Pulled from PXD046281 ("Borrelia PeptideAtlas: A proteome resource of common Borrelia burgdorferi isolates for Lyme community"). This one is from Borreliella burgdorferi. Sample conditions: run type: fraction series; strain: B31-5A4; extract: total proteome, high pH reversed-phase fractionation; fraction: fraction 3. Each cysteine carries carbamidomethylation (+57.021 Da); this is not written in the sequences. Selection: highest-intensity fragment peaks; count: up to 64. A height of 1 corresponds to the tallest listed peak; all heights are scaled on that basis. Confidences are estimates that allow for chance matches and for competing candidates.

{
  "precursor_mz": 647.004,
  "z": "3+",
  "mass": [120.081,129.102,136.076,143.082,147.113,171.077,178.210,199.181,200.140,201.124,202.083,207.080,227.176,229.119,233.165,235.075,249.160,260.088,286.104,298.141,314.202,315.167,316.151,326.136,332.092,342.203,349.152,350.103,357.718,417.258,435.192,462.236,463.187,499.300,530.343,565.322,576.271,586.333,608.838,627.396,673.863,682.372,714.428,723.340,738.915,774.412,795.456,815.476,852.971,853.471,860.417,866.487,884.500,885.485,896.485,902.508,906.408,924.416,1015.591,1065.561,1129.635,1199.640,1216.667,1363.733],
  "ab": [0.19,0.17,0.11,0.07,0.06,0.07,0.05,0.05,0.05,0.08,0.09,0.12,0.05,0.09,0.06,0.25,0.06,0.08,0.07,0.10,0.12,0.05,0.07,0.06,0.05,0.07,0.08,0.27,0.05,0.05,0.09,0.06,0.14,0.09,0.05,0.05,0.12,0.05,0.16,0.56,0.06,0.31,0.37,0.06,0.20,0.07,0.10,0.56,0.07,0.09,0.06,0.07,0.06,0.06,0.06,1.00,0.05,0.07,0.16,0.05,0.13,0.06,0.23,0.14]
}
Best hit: M(ox)SDLLFSNLSTSPLNRK
Conf.: 99%
PTMs: oxidation on M1 | Intensity explained: 89% | Residues the ladder does not order: N15-R16
Fragment assignments: Imm-F at 120.081; y(1)-H2O at 129.102; y(1) at 147.113; b(2)-CH4SO at 171.077; int. LL-CO at 199.181; int. LS at 201.124; int. SN at 202.083; a(2) at 207.080; int. LL at 227.176; int. DL at 229.119; b(2) at 235.075; b(3)-CH4SO at 286.104; int. SDL-H2O at 298.141; y(5) 2+ at 314.202; int. SNL at 315.167; int. SDL at 316.151; b(3)-H2O at 332.092; int. DLL at 342.203; int. FSN at 349.152; b(3) at 350.103; y(6) 2+ at 357.718; y(3) at 417.258; a(4) at 435.192; int. LFSN at 462.236; b(4) at 463.187; y(4) at 530.343; y(10) 2+ at 565.322; b(5) at 576.271; y(11) 2+ at 608.838; y(5) at 627.396; y(12)-NH3 2+ at 673.863; y(12) 2+ at 682.372; y(6) at 714.428; b(6) at 723.340; y(13) 2+ at 738.915; y(14) 2+ at 795.456; y(7) at 815.476; y(15) 2+ at 852.971; y(15) 2+ isotope at 853.471; b(8)-CH4SO at 860.417; y(8)-H2O at 884.500; y(8)-NH3 at 885.485; y(16) 2+ at 896.485; y(8) at 902.508; b(8)-H2O at 906.408; b(8) at 924.416; y(9) at 1015.591; y(10) at 1129.635; y(11)-NH3 at 1199.640; y(11) at 1216.667; y(12) at 1363.733